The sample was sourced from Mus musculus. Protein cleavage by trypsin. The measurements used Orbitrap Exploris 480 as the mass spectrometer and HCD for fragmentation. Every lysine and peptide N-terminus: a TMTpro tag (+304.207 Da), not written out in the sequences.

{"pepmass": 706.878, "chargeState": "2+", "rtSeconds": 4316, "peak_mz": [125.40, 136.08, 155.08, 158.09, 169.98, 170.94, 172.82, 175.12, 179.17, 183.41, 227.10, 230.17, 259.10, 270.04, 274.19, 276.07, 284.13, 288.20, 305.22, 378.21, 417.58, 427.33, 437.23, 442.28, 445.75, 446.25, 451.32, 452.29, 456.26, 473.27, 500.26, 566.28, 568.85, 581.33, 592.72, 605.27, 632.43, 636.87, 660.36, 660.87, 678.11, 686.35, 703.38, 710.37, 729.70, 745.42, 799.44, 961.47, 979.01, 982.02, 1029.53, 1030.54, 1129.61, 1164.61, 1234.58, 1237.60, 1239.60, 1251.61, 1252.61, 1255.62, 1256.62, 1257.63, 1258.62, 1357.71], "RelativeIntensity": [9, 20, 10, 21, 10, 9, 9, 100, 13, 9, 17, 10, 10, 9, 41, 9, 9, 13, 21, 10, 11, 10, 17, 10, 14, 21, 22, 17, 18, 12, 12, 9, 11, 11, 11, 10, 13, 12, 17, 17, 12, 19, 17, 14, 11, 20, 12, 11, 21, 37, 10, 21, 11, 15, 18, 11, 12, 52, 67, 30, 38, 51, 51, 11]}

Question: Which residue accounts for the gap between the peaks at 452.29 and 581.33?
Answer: gap=129.04; residue=glutamate (E); residue mass=129.04

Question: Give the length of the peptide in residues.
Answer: 9 residues in total.

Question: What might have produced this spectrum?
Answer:
  FEEAENTLR (prob. 0.98)

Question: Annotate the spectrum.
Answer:
- y1, 175.12
- whole tag, 305.22
- y1-17, 158.09
- y6-17, 686.35
- b1, 452.29
- y6, 703.38
- b3, 710.37
- y2, 288.20
- y8, 961.47
- b2, 581.33

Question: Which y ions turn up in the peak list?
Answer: y1, y2, y6 and y8.